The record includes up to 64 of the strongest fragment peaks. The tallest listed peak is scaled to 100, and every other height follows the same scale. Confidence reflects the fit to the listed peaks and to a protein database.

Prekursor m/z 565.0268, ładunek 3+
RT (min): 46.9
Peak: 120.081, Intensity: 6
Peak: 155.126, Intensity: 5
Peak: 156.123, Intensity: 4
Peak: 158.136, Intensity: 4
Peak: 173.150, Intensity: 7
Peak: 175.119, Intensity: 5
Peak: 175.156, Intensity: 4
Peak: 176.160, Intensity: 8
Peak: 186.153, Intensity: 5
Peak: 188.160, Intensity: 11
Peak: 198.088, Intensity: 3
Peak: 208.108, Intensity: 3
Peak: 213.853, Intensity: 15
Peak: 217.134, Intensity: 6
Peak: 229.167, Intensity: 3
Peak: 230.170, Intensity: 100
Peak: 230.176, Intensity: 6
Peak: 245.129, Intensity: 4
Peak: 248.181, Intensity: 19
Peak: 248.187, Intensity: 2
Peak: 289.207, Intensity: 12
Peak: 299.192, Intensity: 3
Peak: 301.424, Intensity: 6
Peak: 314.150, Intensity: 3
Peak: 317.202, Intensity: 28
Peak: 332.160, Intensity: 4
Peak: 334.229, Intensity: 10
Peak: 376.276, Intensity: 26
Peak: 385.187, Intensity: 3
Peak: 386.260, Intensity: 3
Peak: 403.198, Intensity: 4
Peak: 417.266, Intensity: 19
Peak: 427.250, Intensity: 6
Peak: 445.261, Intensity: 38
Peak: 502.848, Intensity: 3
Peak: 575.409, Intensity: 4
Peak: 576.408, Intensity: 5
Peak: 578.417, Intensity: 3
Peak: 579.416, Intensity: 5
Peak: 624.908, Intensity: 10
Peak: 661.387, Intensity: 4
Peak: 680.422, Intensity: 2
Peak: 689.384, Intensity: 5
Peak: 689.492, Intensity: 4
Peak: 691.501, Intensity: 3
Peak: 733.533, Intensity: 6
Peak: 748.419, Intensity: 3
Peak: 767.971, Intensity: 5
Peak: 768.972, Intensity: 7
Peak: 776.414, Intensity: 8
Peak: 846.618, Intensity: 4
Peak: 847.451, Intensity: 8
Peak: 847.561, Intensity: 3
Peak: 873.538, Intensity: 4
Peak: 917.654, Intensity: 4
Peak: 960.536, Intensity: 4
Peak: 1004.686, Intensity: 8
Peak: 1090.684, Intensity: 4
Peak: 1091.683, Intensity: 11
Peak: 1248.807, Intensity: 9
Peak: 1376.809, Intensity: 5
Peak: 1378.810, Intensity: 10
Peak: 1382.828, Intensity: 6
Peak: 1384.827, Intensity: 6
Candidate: [TMT6plex]-SQPFSALK[TMT6plex]K[TMT6plex]
Probability correct: 99%
Competing matches: none
Modified residues: a TMT 6/10/11-plex tag on the N-terminus, a TMT 6/10/11-plex tag on K8 and a TMT 6/10/11-plex tag on K9
Calculated mass: 1692.0543 Da
Error: +2.5 ppm
Backbone bonds with an ion: 7 of 8
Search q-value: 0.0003
Protein: Carboxypeptidase M (Cpm, Q80V42)
Position in protein: 382-390
Order not shown by the fragments: P3-F4
Labelled peaks: tag ion = 230.170, b2 = 445.261, b1 = 317.202, y1 = 376.276, a2 = 417.266, a1 = 289.207, y7^2 = 624.908, y7 = 1248.807, y5 = 1004.686, b6 = 847.451, b5 = 776.414, b2-H2O = 427.250, imm F = 120.081, y2 = 733.533, b4 = 689.384, int PFSALK[TMT6plex] = 873.538, int PFS = 332.160, b7 = 960.536, a4 = 661.387, int PFSA = 403.198, y3 = 846.618, y4 = 917.654, int PFS-H2O = 314.150, y5^2 = 502.848, a5 = 748.419, y8-NH3^2 = 680.422

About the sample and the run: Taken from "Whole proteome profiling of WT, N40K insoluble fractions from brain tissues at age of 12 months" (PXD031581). The material is from Mus musculus. Sample conditions: run type: fraction series; material: hippocampus; time: 12 months of age; extract: RIPA-insoluble fraction (8 M urea, 2% SDS); tmt mix: wild type and N40K transgenic; fraction: 34. Proteins were subjected to digestion with trypsin. Note that the data were acquired on Q Exactive HF with HCD fragmentation.